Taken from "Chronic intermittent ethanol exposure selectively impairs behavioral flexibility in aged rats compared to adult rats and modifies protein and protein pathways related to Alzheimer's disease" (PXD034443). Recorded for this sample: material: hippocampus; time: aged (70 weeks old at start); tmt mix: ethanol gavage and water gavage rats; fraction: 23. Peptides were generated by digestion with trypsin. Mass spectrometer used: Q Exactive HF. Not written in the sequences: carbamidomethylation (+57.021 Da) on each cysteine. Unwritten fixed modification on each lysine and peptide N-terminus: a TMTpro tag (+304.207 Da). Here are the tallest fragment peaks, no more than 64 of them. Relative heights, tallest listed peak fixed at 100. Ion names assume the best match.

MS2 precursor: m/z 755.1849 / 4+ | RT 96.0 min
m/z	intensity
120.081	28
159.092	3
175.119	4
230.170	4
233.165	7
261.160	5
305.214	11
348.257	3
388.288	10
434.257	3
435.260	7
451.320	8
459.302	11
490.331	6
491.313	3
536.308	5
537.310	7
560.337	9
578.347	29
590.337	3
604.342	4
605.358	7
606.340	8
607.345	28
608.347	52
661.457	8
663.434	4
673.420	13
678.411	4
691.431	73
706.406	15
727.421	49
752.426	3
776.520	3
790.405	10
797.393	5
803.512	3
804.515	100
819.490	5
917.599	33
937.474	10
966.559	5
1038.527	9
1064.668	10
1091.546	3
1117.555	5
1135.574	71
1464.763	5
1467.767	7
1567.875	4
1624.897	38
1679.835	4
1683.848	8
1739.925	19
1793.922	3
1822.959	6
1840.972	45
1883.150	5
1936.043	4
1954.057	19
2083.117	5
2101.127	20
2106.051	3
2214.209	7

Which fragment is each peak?
175.119  y1
604.342  y5
790.405  y7
937.474  y8
1038.527  y9
1135.574  y10
1567.875  y11
1624.897  y12
1739.925  y13
1840.972  y14
1954.057  y15
2101.127  y16
2214.209  y17
491.313  b2
578.347  b3
691.431  b4
804.515  b5
917.599  b6
1064.668  b7
1883.150  b12
1117.555  y10-H2O
1822.959  y14-H2O
1936.043  y15-H2O
2083.117  y16-H2O
560.337  b3-H2O
673.420  b4-H2O
663.434  a4
776.520  a5
233.165  IF-CO internal
261.160  IF internal
490.331  GK internal
605.358  DGK internal
706.406  TDGK internal
120.081  F immonium
305.214  tag ion

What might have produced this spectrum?
SVSLIIFLTDGKPTFGETNTLR
Confidence: 0.99
Also possible: nothing close

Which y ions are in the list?
y1, y5, y7, y8, y9, y10, y11, y12, y13, y14, y15, y16 and y17.

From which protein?
Inter-alpha-trypsin inhibitor heavy chain 5 (Itih5, M0RAR2), residues 441 to 462.

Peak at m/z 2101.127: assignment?
For m/z 2101.127, the assignment is y16: the last 16 residues (FLTDGKPTFGETNTLR), charge 1+.